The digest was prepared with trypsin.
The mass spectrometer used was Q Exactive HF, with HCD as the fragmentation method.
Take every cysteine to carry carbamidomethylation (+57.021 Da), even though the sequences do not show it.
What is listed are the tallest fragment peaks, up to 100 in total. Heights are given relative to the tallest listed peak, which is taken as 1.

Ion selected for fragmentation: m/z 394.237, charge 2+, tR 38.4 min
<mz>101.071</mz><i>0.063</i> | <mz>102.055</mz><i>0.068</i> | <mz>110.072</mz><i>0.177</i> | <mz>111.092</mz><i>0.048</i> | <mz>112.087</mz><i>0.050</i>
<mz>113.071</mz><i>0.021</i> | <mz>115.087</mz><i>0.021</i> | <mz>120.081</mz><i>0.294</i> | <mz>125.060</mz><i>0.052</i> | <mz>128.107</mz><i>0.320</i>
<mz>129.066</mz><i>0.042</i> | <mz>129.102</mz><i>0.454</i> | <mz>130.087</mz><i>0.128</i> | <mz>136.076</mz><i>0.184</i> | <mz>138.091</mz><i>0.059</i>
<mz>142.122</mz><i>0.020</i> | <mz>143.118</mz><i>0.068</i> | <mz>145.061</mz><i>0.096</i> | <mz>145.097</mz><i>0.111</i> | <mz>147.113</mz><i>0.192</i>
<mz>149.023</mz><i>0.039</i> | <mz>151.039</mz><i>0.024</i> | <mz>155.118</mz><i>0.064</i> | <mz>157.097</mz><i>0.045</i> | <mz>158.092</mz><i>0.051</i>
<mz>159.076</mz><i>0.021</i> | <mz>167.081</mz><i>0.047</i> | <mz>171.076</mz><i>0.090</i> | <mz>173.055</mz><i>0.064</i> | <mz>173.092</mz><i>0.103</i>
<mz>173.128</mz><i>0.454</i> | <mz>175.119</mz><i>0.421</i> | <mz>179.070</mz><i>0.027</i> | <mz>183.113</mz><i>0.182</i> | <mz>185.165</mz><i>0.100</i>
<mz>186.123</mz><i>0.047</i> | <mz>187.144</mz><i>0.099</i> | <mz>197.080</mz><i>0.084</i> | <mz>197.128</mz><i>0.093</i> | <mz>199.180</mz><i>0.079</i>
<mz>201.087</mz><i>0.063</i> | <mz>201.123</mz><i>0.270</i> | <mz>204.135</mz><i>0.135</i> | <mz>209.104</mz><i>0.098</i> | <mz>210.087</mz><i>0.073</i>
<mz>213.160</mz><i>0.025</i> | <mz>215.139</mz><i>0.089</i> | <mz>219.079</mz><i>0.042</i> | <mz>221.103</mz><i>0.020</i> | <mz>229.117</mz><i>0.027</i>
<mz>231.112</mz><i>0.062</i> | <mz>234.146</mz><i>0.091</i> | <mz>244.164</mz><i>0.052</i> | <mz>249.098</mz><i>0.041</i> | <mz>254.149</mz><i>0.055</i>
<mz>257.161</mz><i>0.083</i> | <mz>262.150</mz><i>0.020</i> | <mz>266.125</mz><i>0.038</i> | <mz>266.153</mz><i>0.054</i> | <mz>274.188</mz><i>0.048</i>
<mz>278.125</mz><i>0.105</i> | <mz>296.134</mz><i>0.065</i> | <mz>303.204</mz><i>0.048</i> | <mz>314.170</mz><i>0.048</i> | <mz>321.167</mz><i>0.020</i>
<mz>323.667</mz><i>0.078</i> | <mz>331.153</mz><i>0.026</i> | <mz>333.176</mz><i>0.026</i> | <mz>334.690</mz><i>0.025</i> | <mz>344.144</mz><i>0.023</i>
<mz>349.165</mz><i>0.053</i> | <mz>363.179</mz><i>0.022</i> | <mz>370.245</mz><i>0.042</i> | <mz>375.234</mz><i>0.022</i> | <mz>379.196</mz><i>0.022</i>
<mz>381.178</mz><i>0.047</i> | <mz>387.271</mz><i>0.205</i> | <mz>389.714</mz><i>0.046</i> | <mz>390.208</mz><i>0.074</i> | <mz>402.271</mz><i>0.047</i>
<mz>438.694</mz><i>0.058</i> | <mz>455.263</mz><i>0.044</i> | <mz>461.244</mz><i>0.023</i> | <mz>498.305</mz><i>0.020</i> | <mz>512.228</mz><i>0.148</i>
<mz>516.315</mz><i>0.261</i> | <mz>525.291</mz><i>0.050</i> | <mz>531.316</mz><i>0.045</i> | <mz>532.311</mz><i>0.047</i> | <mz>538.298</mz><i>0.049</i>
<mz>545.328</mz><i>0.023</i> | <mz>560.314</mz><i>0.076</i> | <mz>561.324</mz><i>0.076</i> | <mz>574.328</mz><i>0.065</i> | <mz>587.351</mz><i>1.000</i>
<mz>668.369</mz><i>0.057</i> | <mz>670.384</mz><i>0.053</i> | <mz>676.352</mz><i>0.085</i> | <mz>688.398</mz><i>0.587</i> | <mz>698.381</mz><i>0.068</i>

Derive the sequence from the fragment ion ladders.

The precursor sits at m/z 394.237 with charge 2+, so the neutral mass is 786.459 Da.

Reading from the C-terminal end, the y series starts at water plus a proton (19.018):
y1 175.119: +156.101 = R
y2 274.188: +99.069 = V
y3 387.271: +113.083 = L/I
y4 516.315: +129.044 = E
y5 587.351: +71.036 = A
y6 688.398: +101.047 = T
MH+ - last y ion: 99.07 = V

VTAELVR is the matched peptide, and its calculated mass is 786.460 Da. The ladders do not distinguish L from I.

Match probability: 0.99
Peak identities: 175.119 y1; 274.188 y2; 387.271 y3; 516.315 y4; 587.351 y5; 688.398 y6; 201.123 b2; 158.092 y1-NH3; 257.161 y2-NH3; 370.245 y3-NH3; 498.305 y4-H2O; 670.384 y6-H2O; 183.113 b2-H2O; 254.149 b3-H2O; 173.128 a2; 244.164 a3; 314.170 int AEL; 102.055 Imm-E; 112.087 Imm-R-NH3